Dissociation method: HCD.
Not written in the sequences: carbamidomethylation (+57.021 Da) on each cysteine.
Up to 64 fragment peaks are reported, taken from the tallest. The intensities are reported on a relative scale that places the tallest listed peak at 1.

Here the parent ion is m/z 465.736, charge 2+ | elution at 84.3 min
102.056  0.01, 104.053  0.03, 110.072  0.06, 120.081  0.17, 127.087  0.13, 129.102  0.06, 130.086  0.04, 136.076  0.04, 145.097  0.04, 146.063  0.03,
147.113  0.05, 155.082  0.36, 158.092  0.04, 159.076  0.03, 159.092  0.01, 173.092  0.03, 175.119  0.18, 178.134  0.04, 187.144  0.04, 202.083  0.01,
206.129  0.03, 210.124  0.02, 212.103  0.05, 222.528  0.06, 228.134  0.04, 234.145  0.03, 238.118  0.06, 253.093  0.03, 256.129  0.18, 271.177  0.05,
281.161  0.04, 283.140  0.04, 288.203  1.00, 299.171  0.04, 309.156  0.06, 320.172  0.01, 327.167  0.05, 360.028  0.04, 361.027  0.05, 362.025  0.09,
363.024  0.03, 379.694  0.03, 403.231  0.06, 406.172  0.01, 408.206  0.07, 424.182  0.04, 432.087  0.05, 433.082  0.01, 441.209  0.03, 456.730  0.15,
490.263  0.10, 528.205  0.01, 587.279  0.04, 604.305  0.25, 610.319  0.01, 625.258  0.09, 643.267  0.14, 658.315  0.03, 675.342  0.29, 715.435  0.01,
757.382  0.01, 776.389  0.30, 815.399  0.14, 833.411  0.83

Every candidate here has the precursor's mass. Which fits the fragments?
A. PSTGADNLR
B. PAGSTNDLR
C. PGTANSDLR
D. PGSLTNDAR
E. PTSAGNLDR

Chosen: C (PGTANSDLR).

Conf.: confident
Assignments:
- a2, 127.087
- int. TA-CO, 145.097
- b2, 155.082
- y1-NH3, 158.092
- int. GT, 159.076
- int. TA, 173.092
- y1, 175.119
- int. NS, 202.083
- a3, 228.134
- b3-H2O, 238.118
- b3, 256.129
- y2-NH3, 271.177
- y2, 288.203
- a4, 299.171
- b4-H2O, 309.156
- b4, 327.167
- y7-H2O^2, 379.694
- y3, 403.231
- y8-H2O^2, 408.206
- b5-NH3, 424.182
- b5, 441.209
- prec-H2O^2, 456.730
- y4, 490.263
- y5-NH3, 587.279
- y5, 604.305
- b7-H2O, 625.258
- b7, 643.267
- y6-NH3, 658.315
- y6, 675.342
- y7, 776.389
- y8-H2O, 815.399
- y8, 833.411